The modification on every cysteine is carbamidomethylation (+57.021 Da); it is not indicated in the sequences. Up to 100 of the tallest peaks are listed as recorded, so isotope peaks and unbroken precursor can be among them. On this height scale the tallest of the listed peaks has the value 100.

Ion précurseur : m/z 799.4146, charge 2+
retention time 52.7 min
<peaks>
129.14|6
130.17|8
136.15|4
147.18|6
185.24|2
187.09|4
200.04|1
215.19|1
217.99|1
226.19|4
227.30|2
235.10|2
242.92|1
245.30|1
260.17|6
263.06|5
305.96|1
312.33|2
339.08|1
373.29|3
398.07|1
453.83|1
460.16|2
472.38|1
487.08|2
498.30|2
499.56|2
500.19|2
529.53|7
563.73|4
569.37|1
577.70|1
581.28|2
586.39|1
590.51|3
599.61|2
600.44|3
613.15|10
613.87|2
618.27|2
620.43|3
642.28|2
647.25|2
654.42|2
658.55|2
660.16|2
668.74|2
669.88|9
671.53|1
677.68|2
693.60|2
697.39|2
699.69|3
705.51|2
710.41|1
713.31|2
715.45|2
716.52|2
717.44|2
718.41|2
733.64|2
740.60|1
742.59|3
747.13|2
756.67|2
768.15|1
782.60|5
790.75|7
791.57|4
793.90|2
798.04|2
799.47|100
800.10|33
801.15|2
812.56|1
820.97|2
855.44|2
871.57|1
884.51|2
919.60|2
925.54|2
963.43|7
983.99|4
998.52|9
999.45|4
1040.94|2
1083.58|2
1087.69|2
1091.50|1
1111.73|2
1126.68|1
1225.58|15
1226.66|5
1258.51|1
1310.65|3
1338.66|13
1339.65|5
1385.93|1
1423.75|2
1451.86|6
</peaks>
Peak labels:
147.18 y1+
260.17 y2+
373.29 y3+
600.44 y5+
715.45 y6+
529.53 y9++
263.06 b2+
697.39 b5+
812.56 b6+
998.52 b8+
1111.73 b9+
1225.58 b10+
1338.66 b11+
669.88 b11++
1451.86 b12+
129.14 y1-H2O+
884.51 y8-NH3+
245.30 b2-H2O+
235.10 a2+
790.75 p-H2O++
136.15 imm(Y)
999.45 b8+ isotope
1226.66 b10+ isotope
1339.65 b11+ isotope
Possible sequences: {"VYYDRDADLNLIK": "99%"}
Theoretical neutral mass: 1596.8148 Da
Precursor error: -0.1 ppm
Intensity explained: 30%
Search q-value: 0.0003
Protein: Ketol-acid reductoisomerase (NADP(+)) (ilvC, A9VZF3)
Residues: 3-15
Measured neutral mass: 1596.815 Da
Residues whose order the peaks leave open: V1-Y2, Y3-D4

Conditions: The sample derives from Methylorubrum extorquens PA1. Enzymatic digestion was performed using trypsin. MS/MS on Orbitrap Fusion, fragmentation by HCD. MS2 resolution: low (0.5 m/z tolerance).